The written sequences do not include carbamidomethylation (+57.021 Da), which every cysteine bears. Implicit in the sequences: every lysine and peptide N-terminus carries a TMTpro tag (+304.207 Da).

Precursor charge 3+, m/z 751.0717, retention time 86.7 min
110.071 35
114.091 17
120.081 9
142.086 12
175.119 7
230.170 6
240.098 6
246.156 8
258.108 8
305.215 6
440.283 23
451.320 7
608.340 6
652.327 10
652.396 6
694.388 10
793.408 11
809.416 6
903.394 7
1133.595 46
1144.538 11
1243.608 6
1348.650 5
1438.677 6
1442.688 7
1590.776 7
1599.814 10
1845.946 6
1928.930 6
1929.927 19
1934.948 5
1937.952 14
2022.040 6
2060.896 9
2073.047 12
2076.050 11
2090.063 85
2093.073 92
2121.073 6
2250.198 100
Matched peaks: nothing assigned
Suggested sequence: no confident match
Neutral mass: 2250.193 Da

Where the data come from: The specimen is from Rattus norvegicus. The sample: material: hippocampus; time: aged (70 weeks old at start); tmt mix: ethanol gavage and water gavage rats; fraction: 16. The peptides come from proteins digested with trypsin. The mass spectrometer was Q Exactive HF.